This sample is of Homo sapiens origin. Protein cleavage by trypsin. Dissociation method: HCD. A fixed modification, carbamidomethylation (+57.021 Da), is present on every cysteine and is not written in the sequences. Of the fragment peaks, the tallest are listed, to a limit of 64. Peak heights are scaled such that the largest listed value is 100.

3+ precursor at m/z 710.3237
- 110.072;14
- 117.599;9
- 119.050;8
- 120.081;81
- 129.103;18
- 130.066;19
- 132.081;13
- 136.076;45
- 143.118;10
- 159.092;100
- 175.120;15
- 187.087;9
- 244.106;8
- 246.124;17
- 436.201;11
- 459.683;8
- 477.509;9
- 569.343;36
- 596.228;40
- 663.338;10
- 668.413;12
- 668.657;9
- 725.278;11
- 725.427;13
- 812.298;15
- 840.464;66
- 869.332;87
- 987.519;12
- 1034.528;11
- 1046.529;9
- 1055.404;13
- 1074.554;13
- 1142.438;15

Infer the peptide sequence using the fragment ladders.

The neutral mass of the precursor (m/z 710.3237, 3+) is 2127.949 Da.

y series, read from the C-terminus, beginning at water plus a proton (19.018):
y1 175.120: +156.102 = R
y3 436.201: +261.081 = tentatively C(+57.02) + T, or M(+15.99) + N, order unknown
y4 596.228: +160.027 = C(+57.02)
y5 725.278: +129.050 = E
y6 812.298: +87.020 = S
y7 869.332: +57.034 = G
y8 1055.404: +186.072 = W
y9 1142.438: +87.034 = S
Intact peptide (MH+) less the final y ion: 986.52 = unidentified residues

The b series is read from the N-terminus and starts from a proton (1.007):
b? 569.343: +568.336 = unidentified residues
b? 668.413: +99.070 = V
b? 725.427: +57.014 = G
b? 840.464: +115.037 = tentatively D
b? 987.519: +147.055 = F
b? 1074.554: +87.035 = S

From these steps alone: [568.336 Da]VG[115.037 Da]FSWGSEC[261.081 Da]R.

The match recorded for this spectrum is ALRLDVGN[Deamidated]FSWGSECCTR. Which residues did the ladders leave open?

568.336: ALRLD, 568.333 by calculation
115.037: N[Deamidated], 115.027 by calculation
261.081: C[Carbamidomethyl]T, 261.078 by calculation
Whole peptide: calculated 2127.947 Da, measured 2127.949.

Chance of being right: 99%
Peak identities: 120.08 (imm(F)), 159.09 (imm(W)), 175.12 (y1), 436.20 (y3), 569.34 (b5), 596.23 (y4), 668.41 (b6), 725.28 (y5), 725.43 (b7), 812.30 (y6), 840.46 (b8), 869.33 (y7), 987.52 (b9), 1055.40 (y8), 1074.55 (b10), 1142.44 (y9)